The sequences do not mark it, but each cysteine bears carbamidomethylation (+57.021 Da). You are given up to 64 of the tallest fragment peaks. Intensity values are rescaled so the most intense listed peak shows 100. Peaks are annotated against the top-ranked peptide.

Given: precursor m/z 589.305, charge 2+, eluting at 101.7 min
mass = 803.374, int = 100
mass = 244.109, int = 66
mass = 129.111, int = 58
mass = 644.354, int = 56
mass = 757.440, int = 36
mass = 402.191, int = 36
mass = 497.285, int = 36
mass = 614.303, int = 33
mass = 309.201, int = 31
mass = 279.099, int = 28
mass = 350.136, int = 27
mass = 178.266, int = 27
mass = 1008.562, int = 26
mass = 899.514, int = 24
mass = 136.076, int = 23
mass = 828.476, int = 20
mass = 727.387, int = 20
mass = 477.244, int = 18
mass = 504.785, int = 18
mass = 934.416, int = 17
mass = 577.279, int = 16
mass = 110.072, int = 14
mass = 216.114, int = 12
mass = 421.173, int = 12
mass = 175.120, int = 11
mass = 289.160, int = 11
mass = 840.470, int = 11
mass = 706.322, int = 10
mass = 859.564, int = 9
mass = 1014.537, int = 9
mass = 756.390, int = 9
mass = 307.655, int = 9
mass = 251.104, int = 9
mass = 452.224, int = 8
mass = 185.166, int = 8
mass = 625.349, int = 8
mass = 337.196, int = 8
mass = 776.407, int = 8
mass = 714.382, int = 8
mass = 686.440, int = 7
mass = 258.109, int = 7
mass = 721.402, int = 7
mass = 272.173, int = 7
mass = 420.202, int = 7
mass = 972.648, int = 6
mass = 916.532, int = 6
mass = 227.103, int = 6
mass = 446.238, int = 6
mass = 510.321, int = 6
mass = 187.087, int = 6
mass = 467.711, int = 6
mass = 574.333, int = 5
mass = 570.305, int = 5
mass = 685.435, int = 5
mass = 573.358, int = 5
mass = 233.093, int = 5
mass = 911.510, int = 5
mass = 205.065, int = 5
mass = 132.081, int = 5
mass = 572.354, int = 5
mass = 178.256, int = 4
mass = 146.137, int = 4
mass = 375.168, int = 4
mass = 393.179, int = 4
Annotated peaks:
* 175.120 = y(1) +R
* 272.173 = y(2) +P
* 497.285 = y(4) +PQ
* 644.354 = y(5) +F
* 757.440 = y(6) +I
* 828.476 = y(7) +A
* 899.514 = y(8) +A
* 1014.537 = y(9) +D
* 279.099 = b(2) +YD
* 350.136 = b(3) +A
* 421.173 = b(4) +A
* 251.104 = a(2)
* 393.179 = a(4)
* 258.109 = DAA internal
* 136.076 = immonium Y
Assignment: YDAAIFPQPR, 99%
Mods: none
Matched intensity: 30%
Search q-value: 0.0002
Protein's organism: Rhizobium etli

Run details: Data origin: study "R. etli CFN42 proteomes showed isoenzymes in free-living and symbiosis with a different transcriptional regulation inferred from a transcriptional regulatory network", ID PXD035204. Sample origin: Rhizobium etli CFN 42. Sample details: strain: CFN42; material: bacteroids from root nodules; setting: symbiosis with Phaseolus vulgaris; time: 18 days post-inoculation. Enzymatic digestion was performed using trypsin. Recorded with HCD fragmentation (instrument: LTQ).